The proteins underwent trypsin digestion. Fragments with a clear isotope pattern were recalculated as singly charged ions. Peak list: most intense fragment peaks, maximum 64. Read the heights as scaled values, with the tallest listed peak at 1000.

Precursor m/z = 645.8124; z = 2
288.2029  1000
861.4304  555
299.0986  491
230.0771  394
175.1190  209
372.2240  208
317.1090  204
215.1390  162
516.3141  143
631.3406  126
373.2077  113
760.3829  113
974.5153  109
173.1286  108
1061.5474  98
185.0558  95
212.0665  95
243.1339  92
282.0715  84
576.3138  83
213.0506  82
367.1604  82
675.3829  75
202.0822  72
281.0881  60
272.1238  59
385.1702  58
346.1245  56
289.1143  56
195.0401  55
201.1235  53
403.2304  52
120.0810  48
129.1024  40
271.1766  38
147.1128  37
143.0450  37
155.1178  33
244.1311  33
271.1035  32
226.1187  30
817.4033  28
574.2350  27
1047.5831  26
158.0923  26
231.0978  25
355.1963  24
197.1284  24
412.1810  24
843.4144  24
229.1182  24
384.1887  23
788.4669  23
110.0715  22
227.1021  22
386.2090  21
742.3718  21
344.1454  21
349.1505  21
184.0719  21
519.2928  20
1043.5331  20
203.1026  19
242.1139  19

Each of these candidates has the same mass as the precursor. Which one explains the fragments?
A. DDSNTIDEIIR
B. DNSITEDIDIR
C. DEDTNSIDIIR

Choose B, DNSITEDIDIR. b and y ions that find a matching peak: 2 for A, 11 for B and 3 for C.

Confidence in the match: 0.99
Peaks accounted for: 158.0923 (y1-NH3) | 173.1286 (internal SI-CO) | 175.1190 (y1) | 197.1284 (internal IT-H2O) | 201.1235 (internal SI) | 202.0822 (a2) | 203.1026 (internal TE-CO) | 212.0665 (b2-H2O) | 213.0506 (b2-NH3) | 215.1390 (internal IT) | 229.1182 (internal DI) | 230.0771 (b2) | 231.0978 (internal TE) | 271.1766 (y2-NH3) | 288.2029 (y2) | 289.1143 (a3) | 299.0986 (b3-H2O) | 317.1090 (b3) | 344.1454 (internal DID) | 346.1245 (internal TED) | 403.2304 (y3) | 412.1810 (b4-H2O) | 516.3141 (y4) | 631.3406 (y5) | 742.3718 (y6-H2O) | 760.3829 (y6) | 843.4144 (y7-H2O) | 861.4304 (y7) | 974.5153 (y8) | 1043.5331 (y9-H2O) | 1061.5474 (y9)